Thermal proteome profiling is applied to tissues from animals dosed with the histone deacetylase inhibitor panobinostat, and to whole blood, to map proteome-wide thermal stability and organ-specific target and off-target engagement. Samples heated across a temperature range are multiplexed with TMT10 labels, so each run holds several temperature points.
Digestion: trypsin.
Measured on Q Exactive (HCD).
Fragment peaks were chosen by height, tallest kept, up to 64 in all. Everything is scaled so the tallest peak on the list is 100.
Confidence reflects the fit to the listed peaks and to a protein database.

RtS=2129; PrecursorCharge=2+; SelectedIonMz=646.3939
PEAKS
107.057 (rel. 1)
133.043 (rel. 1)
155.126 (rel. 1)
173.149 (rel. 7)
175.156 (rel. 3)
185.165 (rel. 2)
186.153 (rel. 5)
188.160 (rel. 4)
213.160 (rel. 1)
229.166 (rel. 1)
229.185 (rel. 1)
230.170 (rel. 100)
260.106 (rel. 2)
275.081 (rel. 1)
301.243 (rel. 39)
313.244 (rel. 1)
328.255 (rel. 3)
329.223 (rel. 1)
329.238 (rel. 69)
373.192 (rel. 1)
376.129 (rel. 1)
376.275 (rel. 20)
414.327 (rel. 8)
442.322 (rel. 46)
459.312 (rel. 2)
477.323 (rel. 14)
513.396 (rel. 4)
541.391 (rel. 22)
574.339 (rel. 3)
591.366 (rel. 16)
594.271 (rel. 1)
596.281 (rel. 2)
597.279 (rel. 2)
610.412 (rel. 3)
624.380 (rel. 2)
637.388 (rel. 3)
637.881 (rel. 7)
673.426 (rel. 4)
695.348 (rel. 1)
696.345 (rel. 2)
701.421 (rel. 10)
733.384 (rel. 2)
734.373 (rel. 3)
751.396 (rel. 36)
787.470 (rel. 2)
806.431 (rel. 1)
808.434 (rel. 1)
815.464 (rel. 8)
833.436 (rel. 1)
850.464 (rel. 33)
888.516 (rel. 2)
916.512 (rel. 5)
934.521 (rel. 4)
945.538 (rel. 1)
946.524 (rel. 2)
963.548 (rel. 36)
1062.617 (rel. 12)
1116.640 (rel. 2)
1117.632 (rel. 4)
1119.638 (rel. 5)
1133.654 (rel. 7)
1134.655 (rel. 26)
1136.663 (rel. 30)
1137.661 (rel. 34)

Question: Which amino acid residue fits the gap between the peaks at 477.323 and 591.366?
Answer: A gap of 114.043 fits asparagine (N), residue mass 114.043.

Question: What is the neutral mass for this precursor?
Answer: 1290.773 Da; that is (m/z − 1.00728) times 2.

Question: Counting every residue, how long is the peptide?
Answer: Number of residues: 7.

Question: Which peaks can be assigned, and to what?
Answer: y1 +K(tmt) at 376.275; y2 +T at 477.323; y3 +N at 591.366; y4 +C(cam) at 751.396; y5 +V at 850.464; y6 +I at 963.548; b1 +(tmt)-V at 329.238; b2 +I at 442.322; b3 +V at 541.391; b4 +C(cam) at 701.421; b5 +N at 815.464; b6 +T at 916.512; y2-H2O at 459.312; y3-NH3 at 574.339; y4-H2O at 733.384; y4-NH3 at 734.373; y5-NH3 at 833.436; y6-H2O at 945.538; y6-NH3 at 946.524; a1 at 301.243; a2 at 414.327; a3 at 513.396; a4 at 673.426; a5 at 787.470; a6 at 888.516; precursor-H2O++ at 637.388; precursor-NH3++ at 637.881; internal IV-CO at 185.165; internal IV at 213.160; internal VC(cam) at 260.106; internal C(cam)N at 275.081; internal IVC(cam) at 373.192; internal C(cam)NT at 376.129; imm. C(cam) at 133.043; tag ion at 230.170

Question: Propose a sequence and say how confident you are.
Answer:
1. (tmt)-VIVC(cam)NTK(tmt) (0.99)

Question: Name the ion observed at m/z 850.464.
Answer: m/z 850.464, ion y5, the last 5 residues (VCNTK), charge 1+.

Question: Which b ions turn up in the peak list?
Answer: b1, b2, b3, b4, b5 and b6.